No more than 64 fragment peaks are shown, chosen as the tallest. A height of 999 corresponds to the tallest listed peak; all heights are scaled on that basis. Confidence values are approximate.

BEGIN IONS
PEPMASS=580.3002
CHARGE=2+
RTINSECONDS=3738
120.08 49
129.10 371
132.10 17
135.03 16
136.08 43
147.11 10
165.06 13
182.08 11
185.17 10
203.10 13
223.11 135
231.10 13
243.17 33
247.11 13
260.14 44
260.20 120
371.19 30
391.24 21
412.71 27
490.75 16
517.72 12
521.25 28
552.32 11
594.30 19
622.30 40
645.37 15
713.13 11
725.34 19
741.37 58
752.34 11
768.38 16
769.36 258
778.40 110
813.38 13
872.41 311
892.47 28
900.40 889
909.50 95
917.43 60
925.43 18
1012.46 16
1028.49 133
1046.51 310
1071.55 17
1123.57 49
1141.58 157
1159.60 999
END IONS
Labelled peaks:
- 900.40: b7
- 872.41: a7
- 769.36: b6
- 223.11: a2
- 1028.49: b8
- 260.20: y2
- 909.50: y7
- 741.37: a6
- 120.08: immonium F
- 260.14: internal MK
- 136.08: immonium Y
- 622.30: b5
- 243.17: y2-NH3
- 892.47: y7-NH3
- 521.25: b4
- 391.24: y3
- 594.30: a5
- 132.10: y1
- 752.34: b6-NH3
Interpretation: SYNRTFMKL (99%)
Mods: none
Formula: C52H82N14O14S
Calculated mass: 1158.5856 Da
Explained intensity: 49%
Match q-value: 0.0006
Protein: Mannosyl-oligosaccharide 1,2-alpha-mannosidase IA (MAN1A1, P33908)
Organism: Homo sapiens
Measured neutral mass: 1158.586 Da
Order taken from the database: S1-Y2, N3-R4

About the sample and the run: Organism(s): Homo sapiens. Recorded for this sample: material: primary tumor tissue (large intestine); clinical group: colorectal adenocarcinoma; extract: HLA class I peptides (W6/32 immunoprecipitation). No protease step here; the peptides were measured undigested. Acquired on Orbitrap Ascend.